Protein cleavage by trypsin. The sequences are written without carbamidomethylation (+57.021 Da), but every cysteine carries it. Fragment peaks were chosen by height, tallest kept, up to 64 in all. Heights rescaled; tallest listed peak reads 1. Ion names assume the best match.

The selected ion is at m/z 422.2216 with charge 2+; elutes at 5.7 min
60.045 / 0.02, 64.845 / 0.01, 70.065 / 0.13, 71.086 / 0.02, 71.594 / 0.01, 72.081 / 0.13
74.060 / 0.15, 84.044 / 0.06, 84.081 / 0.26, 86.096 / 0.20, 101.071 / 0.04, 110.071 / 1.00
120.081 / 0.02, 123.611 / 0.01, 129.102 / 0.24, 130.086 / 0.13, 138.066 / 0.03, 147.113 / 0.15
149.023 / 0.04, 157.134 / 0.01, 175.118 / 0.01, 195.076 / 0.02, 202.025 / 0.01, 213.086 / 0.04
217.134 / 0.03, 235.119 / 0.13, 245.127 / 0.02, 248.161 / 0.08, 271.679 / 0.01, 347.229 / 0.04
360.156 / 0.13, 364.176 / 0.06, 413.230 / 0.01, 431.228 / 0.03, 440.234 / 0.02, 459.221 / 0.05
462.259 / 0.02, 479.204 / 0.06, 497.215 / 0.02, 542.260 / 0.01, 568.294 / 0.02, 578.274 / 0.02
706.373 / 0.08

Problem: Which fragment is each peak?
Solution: 147.113: y1; 248.161: y2; 347.229: y3; 462.259: y4; 706.373: y6; 235.119: b2; 497.215: b4; 129.102: y1-H2O; 130.086: y1-NH3; 364.176: b3-H2O; 479.204: b4-H2O; 578.274: b5-H2O; 217.134: int PF-CO; 245.127: int PF; 360.156: int PFD; 459.221: int PFDV; 70.065: P immonium; 72.081: V immonium; 74.060: T immonium; 84.081: K-NH3 immonium; 110.071: H immonium; 120.081: F immonium

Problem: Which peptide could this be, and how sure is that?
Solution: HPFDVTK, 0.99